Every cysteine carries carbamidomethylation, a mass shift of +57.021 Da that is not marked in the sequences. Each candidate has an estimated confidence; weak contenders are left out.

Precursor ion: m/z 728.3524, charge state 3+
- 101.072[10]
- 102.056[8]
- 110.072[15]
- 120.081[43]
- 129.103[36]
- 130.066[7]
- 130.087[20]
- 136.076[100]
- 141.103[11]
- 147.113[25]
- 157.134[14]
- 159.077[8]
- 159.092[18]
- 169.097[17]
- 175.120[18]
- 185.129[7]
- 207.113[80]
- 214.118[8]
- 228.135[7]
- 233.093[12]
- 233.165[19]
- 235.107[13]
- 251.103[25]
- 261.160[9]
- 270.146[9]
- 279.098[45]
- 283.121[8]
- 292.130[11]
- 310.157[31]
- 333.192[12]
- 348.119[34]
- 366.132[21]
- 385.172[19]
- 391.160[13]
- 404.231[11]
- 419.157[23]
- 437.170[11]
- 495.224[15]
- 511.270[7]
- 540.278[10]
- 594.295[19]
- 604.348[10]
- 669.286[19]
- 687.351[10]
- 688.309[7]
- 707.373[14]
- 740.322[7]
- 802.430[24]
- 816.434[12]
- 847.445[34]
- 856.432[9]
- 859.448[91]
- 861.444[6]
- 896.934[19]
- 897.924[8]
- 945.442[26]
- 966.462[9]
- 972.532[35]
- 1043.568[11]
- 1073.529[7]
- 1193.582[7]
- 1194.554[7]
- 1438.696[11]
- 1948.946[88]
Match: SFGVK[+226.0776]TTYKEEFYTTR (0.90)
Mods: biotinylation on K5 | Calculated monoisotopic mass: 2182.0405 Da | Mass error: -2.3 ppm | Backbone bonds with an ion: 9 of 15 | Protein: PAB1-binding protein 1 (PBP1, Q57UZ7) | Protein positions: 146-161 | Observed mass: 2182.035 Da | Residues whose order the peaks leave open: S1-F2, T6-Y8, Y13-T15
Peak identities:
175.12  y1+
540.28  y4+
687.35  y5+
945.44  y7+
1073.53  y8+
1438.70  y11+
896.93  y12++
1948.95  y14+
235.11  b2+
292.13  b3+
966.46  y14-NH3++
207.11  a2+
511.27  int(GVK[+226.0776])
102.06  immonium E
120.08  immonium F
136.08  immonium Y

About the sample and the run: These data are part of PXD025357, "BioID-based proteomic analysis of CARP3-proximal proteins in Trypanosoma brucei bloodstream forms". The sample was prepared from Trypanosoma brucei. Recorded for this sample: material: cells; time: bloodstream form. Peptides were generated by digestion with trypsin. MS instrument: Q Exactive. Fragment peaks have been charge-reduced to 1+ wherever their charge could be determined.